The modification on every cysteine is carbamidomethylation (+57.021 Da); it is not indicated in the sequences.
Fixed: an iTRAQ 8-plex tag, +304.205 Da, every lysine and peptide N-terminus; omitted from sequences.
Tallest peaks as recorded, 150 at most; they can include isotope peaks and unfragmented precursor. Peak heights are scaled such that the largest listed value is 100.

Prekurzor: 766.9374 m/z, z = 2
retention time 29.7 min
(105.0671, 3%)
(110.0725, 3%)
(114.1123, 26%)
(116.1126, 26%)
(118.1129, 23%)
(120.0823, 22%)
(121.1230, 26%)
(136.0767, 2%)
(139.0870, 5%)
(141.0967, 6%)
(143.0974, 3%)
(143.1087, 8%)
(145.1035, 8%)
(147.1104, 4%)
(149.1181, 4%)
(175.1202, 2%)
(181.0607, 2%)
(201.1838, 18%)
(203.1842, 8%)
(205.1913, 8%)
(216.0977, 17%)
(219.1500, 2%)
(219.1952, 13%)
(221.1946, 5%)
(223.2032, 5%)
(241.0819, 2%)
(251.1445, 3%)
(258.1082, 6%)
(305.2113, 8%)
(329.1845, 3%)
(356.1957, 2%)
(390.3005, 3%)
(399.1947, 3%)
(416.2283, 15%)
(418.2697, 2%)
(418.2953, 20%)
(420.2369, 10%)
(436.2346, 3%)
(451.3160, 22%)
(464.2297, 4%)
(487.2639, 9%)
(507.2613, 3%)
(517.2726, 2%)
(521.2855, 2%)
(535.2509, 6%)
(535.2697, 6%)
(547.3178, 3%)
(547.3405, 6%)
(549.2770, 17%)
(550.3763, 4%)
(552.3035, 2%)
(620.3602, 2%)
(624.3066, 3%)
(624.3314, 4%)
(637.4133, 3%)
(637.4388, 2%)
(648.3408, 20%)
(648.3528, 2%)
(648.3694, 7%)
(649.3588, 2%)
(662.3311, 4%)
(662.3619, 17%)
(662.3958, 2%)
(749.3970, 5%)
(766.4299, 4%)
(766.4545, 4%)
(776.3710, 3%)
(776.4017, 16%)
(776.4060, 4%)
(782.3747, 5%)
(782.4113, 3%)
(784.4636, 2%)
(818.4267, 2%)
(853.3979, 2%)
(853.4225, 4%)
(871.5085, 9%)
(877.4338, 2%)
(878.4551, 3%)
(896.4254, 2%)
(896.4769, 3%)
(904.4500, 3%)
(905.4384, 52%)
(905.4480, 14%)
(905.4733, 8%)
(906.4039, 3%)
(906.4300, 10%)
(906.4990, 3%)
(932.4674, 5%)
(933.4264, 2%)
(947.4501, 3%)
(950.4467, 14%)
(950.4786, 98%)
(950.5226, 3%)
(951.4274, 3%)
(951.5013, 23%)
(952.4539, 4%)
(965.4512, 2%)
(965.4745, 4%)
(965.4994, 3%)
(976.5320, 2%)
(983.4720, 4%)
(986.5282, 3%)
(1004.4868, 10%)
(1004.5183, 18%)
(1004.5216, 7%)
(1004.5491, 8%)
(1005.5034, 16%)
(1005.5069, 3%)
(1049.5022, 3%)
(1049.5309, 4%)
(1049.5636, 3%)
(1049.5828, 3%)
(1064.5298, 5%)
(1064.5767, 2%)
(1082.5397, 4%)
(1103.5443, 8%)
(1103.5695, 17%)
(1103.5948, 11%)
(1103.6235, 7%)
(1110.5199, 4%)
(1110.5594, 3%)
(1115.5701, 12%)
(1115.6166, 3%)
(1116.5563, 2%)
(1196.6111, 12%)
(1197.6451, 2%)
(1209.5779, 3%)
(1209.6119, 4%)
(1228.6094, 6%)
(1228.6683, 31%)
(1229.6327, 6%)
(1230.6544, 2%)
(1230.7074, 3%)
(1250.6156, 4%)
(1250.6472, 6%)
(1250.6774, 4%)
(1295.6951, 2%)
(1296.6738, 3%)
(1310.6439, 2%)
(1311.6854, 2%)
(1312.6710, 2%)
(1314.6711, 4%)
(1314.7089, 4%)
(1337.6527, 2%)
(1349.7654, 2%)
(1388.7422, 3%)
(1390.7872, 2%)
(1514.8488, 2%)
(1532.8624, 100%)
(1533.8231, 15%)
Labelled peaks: 451.3160: y1 +K, 550.3763: y2 +V, 637.4133: y3 +S, 871.5085: y5 +SF, 986.5282: y6 +D, 1115.5701: y7 +E, 418.2953: b1 +I, 547.3405: b2 +E, 662.3619: b3 +D, 749.3970: b4 +S, 896.4769: b5 +F, 1082.5397: b7 +SV, 878.4551: b5-H2O, 965.4994: b6-H2O, 1064.5298: b7-H2O, 390.3005: a1, 1532.8624: precursor, 305.2113: cleaved tag, 114.1123: reporter, 116.1126: reporter, 118.1129: reporter
Peptide candidates: {"IEDSFSVK": "good, 90%"}
Chemical formula: C55[13C]14H113N15[15N]2O21; Monoisotopic mass: 1531.8707 Da; Error: -6.8 ppm; Share of listed intensity explained: 25%; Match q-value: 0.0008; Precursor neutral mass: 1531.860 Da; Order not fixed by the main ion series: none

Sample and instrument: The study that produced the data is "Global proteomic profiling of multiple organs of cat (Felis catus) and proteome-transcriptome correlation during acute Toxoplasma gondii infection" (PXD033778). Source organism: Felis catus. Sample conditions: time: 7 days post-infection. The protein sample was treated with trypsin for digestion. The measurements were made on TripleTOF 5600.